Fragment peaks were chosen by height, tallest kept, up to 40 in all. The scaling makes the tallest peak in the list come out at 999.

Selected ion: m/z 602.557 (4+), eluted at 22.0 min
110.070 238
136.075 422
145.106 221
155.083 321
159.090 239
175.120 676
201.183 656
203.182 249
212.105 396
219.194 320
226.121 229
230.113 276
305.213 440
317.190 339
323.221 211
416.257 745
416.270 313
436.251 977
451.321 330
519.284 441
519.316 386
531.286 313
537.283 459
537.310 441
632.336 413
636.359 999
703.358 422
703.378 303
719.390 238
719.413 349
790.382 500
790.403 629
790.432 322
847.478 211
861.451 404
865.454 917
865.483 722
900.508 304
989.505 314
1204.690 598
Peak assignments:
mz,ion
175.120,y1 +R
317.190,y3 +AA
416.257,y4 +V
531.286,y5 +D
632.336,y6 +T
703.378,y7 +A
790.403,y8 +S
861.451,y9 +A
989.505,y11 +GA
436.251,b1 +(itraq8)-M
537.310,b2 +T
636.359,b3 +V
865.483,b5 +TQ
519.284,b2-H2O
719.413,b4-H2O
847.478,b5-H2O
155.083,int. GP
212.105,int. GGP
226.121,int. PGA
230.113,int. TQ
305.213,intact tag
Putative peptide: (itraq8)-MTVTQLAASGGPGAASATDVAAR
P(correct): 99%
Could also be: n/a
Formula: C93[13C]7H171N30[15N]O35S | Theoretical neutral mass: 2406.2480 Da | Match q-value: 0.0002 | From protein: RRM domain-containing protein (Ahy_B03g063115, A0A444ZWB2) | Protein positions: 144-166 | Neutral mass: 2406.199 Da | Order not shown by the fragments: T4-Q5, L6-P12, G13-A14

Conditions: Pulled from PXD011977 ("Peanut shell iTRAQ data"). Taxon: Arachis hypogaea. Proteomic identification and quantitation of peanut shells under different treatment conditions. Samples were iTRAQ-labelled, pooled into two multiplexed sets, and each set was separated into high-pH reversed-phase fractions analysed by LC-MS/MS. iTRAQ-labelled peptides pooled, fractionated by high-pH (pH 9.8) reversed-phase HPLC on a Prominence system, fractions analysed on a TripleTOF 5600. The proteins had been digested by trypsin. Tandem mass spectra were obtained on TripleTOF 5600.